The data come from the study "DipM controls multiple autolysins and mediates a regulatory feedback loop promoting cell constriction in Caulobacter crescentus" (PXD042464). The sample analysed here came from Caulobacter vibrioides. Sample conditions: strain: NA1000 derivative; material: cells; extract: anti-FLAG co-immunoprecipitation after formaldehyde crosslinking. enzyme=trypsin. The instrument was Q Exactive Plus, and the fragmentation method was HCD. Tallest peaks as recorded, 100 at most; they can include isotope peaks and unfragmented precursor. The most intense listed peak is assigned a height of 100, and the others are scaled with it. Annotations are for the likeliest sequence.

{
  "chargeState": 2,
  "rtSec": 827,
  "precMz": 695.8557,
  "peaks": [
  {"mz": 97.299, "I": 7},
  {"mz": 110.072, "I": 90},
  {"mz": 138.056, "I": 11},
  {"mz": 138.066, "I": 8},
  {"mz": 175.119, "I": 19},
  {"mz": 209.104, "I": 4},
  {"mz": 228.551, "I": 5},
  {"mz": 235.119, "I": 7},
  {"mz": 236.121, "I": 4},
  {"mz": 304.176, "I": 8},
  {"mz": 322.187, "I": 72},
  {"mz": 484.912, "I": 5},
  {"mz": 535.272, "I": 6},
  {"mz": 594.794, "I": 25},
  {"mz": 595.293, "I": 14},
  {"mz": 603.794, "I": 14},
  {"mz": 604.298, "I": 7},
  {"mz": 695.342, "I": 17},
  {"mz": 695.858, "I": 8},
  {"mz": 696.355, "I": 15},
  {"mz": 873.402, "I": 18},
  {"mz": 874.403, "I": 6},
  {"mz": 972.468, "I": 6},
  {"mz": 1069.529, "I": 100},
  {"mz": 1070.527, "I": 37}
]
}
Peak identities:
ion	m/z
y1	175.119
y9	873.402
y10	972.468
y11	1069.529
y11++	535.272
y12++	603.794
b3	322.187
y12-H2O++	594.794
b3-H2O	304.176
parent++	695.858
AH internal	209.104
HP internal	235.119
immonium H	110.072
y12-H2O++ isotope	595.293
y12++ isotope	604.298
y9 isotope	874.403
y11 isotope	1070.527
Sequence: LAHPVGSPEAAADR (fairly confident)
Modifications: none
Chemical formula: C59H95N19O20
Cleavages seen: 5 of 13
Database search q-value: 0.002
Protein: M28-family zinc peptidase (CCNA_02662, A0A0H3CB63)
Taxon: Caulobacter vibrioides